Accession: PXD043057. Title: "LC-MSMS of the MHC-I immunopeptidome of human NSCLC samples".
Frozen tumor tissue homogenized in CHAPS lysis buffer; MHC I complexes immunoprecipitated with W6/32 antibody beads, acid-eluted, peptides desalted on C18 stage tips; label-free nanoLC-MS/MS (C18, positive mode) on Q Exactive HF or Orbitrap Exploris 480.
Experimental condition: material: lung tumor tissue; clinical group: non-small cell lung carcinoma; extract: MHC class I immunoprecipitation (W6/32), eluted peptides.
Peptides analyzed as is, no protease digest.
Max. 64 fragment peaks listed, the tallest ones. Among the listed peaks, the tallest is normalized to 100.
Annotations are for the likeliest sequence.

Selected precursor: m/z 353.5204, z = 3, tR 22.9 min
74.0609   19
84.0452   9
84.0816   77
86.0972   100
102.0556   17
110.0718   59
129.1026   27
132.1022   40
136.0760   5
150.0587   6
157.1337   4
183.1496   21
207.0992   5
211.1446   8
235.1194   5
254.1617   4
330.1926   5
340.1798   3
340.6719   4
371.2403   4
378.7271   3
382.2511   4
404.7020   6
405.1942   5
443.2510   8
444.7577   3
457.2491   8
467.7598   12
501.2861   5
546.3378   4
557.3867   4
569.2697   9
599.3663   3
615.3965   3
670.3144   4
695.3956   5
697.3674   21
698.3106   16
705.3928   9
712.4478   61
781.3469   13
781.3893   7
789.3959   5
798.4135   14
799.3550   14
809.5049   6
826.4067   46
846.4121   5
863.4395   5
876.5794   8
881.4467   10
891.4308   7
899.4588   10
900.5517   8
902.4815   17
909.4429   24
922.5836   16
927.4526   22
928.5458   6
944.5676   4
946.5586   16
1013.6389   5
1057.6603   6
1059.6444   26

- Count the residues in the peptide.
  It has 9 residues.

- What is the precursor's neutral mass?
  Applying (m/z − 1.00728) × 3 yields 1057.539 Da.

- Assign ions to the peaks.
  * 132.10 = y(1) +L
* 382.25 = b(3) +KPR
* 697.37 = b(6) +EGE
* 826.41 = b(7) +E
* 927.45 = b(8) +T
* 340.18 = b(6)-H2O²⁺
* 340.67 = b(6)-NH3²⁺
* 404.70 = b(7)-H2O²⁺
* 405.19 = b(7)-NH3²⁺
* 909.44 = b(8)-H2O
* 798.41 = a(7)
* 899.46 = a(8)
* 569.27 = int. PREGE
* 698.31 = int. PREGEE
* 74.06 = imm(T)
* 84.05 = imm(E-H2O)
* 84.08 = imm(K-NH3)
* 86.10 = imm(L/I)
* 102.06 = imm(E)

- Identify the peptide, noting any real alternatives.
  KPREGEETL [98%]

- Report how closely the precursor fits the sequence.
  With a calculated m/z of 353.5207, the error comes to -1.0 ppm.

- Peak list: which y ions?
  y1.

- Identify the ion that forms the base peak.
  m/z 86.0972 represents imm(L/I), namely the immonium ion of leucine or isoleucine.

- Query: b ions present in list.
  b3, b6, b7 and b8.